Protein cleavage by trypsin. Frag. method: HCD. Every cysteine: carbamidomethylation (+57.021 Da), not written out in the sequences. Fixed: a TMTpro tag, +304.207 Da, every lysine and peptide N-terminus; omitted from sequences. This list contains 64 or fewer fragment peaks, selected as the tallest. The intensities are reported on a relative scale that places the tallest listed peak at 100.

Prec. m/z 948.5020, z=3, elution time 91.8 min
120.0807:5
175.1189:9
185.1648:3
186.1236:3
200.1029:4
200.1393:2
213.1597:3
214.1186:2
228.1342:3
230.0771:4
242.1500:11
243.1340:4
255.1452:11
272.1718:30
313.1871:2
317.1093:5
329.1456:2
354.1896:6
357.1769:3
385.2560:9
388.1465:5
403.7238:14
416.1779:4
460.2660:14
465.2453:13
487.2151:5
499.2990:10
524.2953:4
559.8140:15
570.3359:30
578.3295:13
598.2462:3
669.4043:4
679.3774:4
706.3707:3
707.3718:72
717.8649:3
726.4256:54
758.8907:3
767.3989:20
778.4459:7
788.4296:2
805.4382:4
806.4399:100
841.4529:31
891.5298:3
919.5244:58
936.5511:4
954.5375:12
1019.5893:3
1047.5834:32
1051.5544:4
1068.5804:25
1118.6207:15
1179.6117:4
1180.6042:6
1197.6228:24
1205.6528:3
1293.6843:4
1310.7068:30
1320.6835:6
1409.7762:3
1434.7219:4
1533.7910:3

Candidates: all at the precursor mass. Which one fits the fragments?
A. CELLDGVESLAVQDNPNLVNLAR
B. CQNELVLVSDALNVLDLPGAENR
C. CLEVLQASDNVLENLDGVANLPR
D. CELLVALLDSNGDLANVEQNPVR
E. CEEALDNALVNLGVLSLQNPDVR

Final answer: C, CLEVLQASDNVLENLDGVANLPR.

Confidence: 99%
Identified fragments: 806.44 = b4, 707.37 = b3, 919.52 = b5, 726.43 = y7, 1047.58 = b6, 841.45 = y8, 272.17 = y2, 570.34 = y5, 1310.71 = y12, 1068.58 = y10, 1197.62 = y11, 1118.62 = b7, 578.33 = b2, 465.25 = b1, 954.54 = y9, 242.15 = internal LQ, 255.15 = y2-NH3, 499.30 = y4, 385.26 = y3, 175.12 = y1, 778.45 = a4, 1320.68 = b9, 1180.60 = y11-NH3, 317.11 = internal SDN, 388.15 = internal ASDN, 1434.72 = b10, 679.38 = a3, 1179.61 = y11-H2O, 669.40 = y6, 200.10 = internal QA, 230.08 = internal DN, 243.13 = internal LE, 1051.55 = y10-NH3, 1293.68 = y12-NH3, 416.18 = internal SDNV, 357.18 = internal LEN, 1205.65 = b8, 186.12 = internal NV-CO, 1409.78 = y13, 891.53 = a5, 1019.59 = a6, 228.13 = internal NL, 1533.79 = b11, 213.16 = internal VL, 185.16 = internal VL-CO, 329.15 = internal DNV, 788.43 = b4-H2O, 214.12 = internal NV, 313.19 = internal LQA, 200.14 = internal NL-CO